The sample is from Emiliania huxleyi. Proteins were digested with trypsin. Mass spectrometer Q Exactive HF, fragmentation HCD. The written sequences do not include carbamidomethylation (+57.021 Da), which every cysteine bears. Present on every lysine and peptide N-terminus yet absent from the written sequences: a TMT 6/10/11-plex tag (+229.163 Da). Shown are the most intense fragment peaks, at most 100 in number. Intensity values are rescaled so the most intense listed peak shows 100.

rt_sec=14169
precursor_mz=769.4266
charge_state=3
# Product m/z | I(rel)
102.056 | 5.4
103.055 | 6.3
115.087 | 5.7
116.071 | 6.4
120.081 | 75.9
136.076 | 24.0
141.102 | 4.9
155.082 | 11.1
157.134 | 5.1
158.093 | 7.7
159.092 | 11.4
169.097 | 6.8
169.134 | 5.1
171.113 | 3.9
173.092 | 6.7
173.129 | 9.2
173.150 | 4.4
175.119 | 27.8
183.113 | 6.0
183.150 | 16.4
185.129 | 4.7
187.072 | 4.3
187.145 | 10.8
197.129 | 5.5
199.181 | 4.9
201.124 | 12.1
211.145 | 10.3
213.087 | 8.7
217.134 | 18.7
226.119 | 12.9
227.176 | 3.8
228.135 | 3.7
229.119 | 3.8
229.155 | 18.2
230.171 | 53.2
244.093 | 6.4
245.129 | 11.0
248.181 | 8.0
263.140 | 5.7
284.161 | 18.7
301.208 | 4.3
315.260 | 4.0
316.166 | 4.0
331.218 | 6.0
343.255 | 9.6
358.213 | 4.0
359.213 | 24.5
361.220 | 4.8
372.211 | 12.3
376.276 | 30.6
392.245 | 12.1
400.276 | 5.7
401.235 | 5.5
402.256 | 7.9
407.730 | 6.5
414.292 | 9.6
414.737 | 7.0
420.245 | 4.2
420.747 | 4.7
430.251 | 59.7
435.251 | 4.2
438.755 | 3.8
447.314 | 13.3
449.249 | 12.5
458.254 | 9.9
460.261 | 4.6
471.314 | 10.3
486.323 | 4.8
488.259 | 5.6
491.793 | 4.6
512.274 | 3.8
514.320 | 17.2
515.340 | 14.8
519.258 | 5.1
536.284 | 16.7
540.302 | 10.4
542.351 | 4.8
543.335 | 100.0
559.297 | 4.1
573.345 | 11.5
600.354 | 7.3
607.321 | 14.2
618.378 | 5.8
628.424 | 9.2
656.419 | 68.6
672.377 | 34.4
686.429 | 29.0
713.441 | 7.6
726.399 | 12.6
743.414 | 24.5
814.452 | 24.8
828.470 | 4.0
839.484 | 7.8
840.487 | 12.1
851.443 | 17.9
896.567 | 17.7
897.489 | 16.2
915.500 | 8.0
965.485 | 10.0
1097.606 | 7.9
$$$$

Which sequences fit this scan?
LAEEAATLSLLNPFAPTYR, 99%

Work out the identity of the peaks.
imm E 102.056, imm F 120.081, imm Y 136.076, y1-NH3 158.093, y1 175.119, tag ion 230.171, a1 315.260, int(PFA) 316.166, b1 343.255, b2 414.292, a3 515.340, y4-NH3 519.258, y4 536.284, b3 543.335, y5 607.321, b4 672.377, b5 743.414, b6 814.452, y7 851.443, b7-H2O 897.489, b7 915.500, y8 965.485, b9-H2O 1097.606

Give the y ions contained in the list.
y1, y4, y5, y7 and y8.

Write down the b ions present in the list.
b1, b2, b3, b4, b5, b6 and b7.

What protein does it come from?
U-box domain-containing protein (EHUX00137_LOCUS25791, A0A7S3ST26), residues 196 to 214 (not unique: other genes encoding it, 3).

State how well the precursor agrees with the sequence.
Error +2.5 ppm vs. calculated m/z 769.4246.